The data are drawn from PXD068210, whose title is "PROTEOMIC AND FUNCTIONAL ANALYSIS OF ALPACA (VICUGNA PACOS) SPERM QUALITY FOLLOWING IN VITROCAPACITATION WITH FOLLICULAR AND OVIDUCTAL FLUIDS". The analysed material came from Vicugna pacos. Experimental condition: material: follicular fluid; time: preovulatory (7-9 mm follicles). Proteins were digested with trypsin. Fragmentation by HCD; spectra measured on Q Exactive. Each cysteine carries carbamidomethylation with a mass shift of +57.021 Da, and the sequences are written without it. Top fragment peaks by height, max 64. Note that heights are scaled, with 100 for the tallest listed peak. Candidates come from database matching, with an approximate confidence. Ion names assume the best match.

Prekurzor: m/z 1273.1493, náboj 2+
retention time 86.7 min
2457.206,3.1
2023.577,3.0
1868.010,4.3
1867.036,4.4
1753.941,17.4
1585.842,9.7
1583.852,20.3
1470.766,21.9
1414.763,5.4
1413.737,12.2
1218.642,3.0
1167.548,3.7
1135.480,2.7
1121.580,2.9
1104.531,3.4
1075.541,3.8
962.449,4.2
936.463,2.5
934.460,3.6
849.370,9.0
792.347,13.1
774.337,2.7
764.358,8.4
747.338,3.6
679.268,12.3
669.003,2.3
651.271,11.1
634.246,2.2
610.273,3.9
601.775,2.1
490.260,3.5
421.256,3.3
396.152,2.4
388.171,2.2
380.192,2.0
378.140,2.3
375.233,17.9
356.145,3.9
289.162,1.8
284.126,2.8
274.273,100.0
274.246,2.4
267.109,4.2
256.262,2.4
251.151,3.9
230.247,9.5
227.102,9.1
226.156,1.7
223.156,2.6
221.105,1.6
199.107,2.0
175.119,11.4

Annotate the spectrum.
175.119 -> y1 +R; 375.233 -> y3 +TV; 490.260 -> y4 +D; 1104.531 -> y9; 1413.737 -> y12 +PVI; 1470.766 -> y13 +G; 1583.852 -> y14 +L; 1753.941 -> y16 +GI; 1867.036 -> y17 +L; 284.126 -> b3 +GPE; 679.268 -> b6 +EEH; 792.347 -> b7 +L; 849.370 -> b8 +G; 962.449 -> b9 +I; 1075.541 -> b10 +L; 774.337 -> b7-H2O; 651.271 -> a6; 764.358 -> a7; 934.460 -> a9; 199.107 -> int PE-CO; 223.156 -> int HL-CO; 227.102 -> int PE; 251.151 -> int HL; 267.109 -> int EH; 356.145 -> int PEE; 378.140 -> int EEH-H2O; 380.192 -> int EHL; 396.152 -> int EEH; 421.256 -> int HLGI

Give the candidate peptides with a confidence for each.
GPEEEHLGILGPVIWAEVEDTVR
ID confidence: high
Other candidates: -

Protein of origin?
Ceruloplasmin (CP, A0A6J0AHM4), residues 440 to 462.

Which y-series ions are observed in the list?
y1, y3, y4, y9, y12, y13, y14, y16 and y17.

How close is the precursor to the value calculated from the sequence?
Expected m/z 1273.1503; deviation -0.8 ppm.